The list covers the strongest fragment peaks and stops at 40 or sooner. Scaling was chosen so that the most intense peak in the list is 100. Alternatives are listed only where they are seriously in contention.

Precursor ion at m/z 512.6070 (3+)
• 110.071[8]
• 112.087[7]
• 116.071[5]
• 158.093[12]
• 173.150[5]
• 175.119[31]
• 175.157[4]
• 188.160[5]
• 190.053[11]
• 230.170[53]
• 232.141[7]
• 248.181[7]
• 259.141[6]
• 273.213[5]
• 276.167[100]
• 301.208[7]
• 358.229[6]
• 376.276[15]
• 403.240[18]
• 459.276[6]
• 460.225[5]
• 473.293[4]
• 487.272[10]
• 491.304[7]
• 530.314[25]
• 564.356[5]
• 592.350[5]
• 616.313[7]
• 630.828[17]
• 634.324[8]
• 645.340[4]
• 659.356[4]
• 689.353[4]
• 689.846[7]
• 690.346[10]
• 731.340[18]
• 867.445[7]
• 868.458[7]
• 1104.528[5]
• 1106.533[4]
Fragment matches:
- y(1) +R, 175.119
- y(2) +T, 276.167
- y(5)^2+ +GK(+229.16)D, 403.240
- b(1) +(+229.16)-A, 301.208
- b(2) +G, 358.229
- b(3) +E, 487.272
- b(4) +E, 616.313
- b(5) +D, 731.340
- b(8)^2+ +GK(+229.16)D, 630.828
- y(1)-NH3, 158.093
- y(2)-NH3, 259.141
- a(1), 273.213
- a(3), 459.276
- internal-K(+229.16)D, 473.293
- internal-DGK(+229.16), 530.314
- internal-DGK(+229.16)D, 645.340
- internal-EDGK(+229.16), 659.356
- imm. R-NH3, 112.087
- cleaved tag, 230.170
ID: (+229.16)-AGEEDGK(+229.16)DTR
Confidence: firm
Theoretical neutral mass: 1534.7993 Da; Precursor mass error: -0.1 ppm; Explained intensity: 71%; Protein: Glutamate-rich protein 1 (ERICH1, Q86X53); Neutral mass: 1534.799 Da; Order not shown by the fragments: G6-D8

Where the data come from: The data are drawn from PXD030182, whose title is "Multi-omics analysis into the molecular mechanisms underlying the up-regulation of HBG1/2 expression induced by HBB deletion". Species of origin: Homo sapiens. FASP trypsin digestion, 6-plex TMT labelling, HPLC peptide fractionation, TiO2 phosphopeptide enrichment; nano-LC (EASY-nLC 1000) C18 gradient with formic acid/acetonitrile, Orbitrap Exploris 480, DDA top-15 HCD. Recorded for this sample: strain: HUDEP2; material: cells; mixed conditions: wild type and HBB knockout. Digestion enzyme: trypsin. Peptide fragmentation: HCD.